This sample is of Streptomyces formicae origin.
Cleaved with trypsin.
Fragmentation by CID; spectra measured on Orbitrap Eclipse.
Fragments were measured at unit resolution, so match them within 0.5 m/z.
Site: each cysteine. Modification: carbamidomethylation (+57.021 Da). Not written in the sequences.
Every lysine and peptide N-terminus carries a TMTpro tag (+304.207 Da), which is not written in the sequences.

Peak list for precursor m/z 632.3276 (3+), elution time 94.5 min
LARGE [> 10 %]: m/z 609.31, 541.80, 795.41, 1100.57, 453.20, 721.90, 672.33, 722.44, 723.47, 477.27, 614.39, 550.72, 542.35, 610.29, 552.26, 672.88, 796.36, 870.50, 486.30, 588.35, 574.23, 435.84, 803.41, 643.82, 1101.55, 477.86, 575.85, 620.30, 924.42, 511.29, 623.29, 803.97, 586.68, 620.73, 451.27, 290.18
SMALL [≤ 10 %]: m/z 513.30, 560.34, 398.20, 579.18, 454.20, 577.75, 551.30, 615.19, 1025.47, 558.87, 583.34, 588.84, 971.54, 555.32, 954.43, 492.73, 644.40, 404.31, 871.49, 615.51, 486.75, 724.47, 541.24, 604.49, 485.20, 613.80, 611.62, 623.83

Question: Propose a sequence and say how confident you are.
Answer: {"VVGYFTEWGVYDR": "almost certain"}

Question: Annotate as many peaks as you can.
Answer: y2 290.18; y3 453.20; y4 552.26; y5 609.31; y6 795.41; y6++ 398.20; y7 924.42; y8 1025.47; y8++ 513.30; y9++ 586.68; b1 404.31; b3 560.34; b5 870.50; b6 971.54; b6++ 486.30; b7 1100.57; b7++ 550.72; b8++ 643.82; b9++ 672.33; b10++ 721.90; b11++ 803.41; y9-H2O++ 577.75; b3-H2O 542.35; b6-H2O++ 477.27; b7-H2O++ 541.80; y3 M+1 454.20; y5 M+1 610.29; y6 M+1 796.36; b5 M+1 871.49; b7 M+1 1101.55

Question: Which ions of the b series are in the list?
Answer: b1, b3, b5, b6, b7, b8, b9, b10 and b11.

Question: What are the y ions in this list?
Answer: y2, y3, y4, y5, y6, y7, y8 and y9.

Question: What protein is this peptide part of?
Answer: chitinase (KY5_1172, A0A291Q350), residues 52 to 64.